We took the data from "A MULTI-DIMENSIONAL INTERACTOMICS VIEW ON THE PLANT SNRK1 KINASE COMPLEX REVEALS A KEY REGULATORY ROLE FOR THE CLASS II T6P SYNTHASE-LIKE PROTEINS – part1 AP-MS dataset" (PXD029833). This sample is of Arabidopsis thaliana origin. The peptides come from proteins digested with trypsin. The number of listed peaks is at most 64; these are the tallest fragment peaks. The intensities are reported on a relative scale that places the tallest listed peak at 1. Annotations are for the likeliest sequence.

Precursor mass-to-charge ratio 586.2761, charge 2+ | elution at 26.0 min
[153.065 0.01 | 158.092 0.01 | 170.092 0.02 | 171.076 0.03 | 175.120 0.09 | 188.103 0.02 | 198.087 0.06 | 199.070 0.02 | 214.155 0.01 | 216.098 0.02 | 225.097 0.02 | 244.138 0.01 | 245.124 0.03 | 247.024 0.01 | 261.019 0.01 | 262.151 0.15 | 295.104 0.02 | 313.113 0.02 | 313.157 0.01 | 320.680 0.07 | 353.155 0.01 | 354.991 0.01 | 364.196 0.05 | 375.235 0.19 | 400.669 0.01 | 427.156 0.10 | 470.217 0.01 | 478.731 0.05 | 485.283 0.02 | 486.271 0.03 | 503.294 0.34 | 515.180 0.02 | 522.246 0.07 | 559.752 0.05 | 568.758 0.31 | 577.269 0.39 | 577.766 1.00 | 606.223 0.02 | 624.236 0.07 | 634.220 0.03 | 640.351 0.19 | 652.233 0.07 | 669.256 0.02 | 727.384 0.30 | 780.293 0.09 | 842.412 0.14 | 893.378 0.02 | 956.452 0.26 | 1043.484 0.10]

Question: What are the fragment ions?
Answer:
m/z 175.120: y1 +R
m/z 262.151: y2 +S
m/z 375.235: y3 +L
m/z 503.294: y4 +Q
m/z 640.351: y5 +H
m/z 320.680: y5^2
m/z 727.384: y6 +S
m/z 364.196: y6^2
m/z 842.412: y7 +D
m/z 956.452: y8 +N
m/z 478.731: y8^2
m/z 1043.484: y9 +S
m/z 522.246: y9^2
m/z 216.098: b2 +QS
m/z 669.256: b6
m/z 158.092: y1-NH3
m/z 244.138: y2-H2O
m/z 245.124: y2-NH3
m/z 485.283: y4-H2O
m/z 486.271: y4-NH3
m/z 470.217: y8-NH3^2
m/z 198.087: b2-H2O
m/z 199.070: b2-NH3
m/z 313.113: b3-NH3
m/z 427.156: b4-H2O
m/z 652.233: b6-NH3
m/z 780.293: b7-NH3
m/z 893.378: b8-NH3
m/z 188.103: a2
m/z 577.269: prec-H2O^2
m/z 577.766: prec-NH3^2
m/z 225.097: internal SH
m/z 353.155: internal SHQ

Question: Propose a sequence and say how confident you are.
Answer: QSNDSHQLSR, confident, 99%

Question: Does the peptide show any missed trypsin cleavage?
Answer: Missed sites: 0.

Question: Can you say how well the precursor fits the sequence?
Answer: -0.1 ppm, based on a calculated m/z of 586.2762.

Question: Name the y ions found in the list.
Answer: y1, y2, y3, y4, y5, y6, y7, y8 and y9.

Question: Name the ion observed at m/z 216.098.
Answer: m/z 216.098, ion b2, the first 2 residues (QS), charge 1+.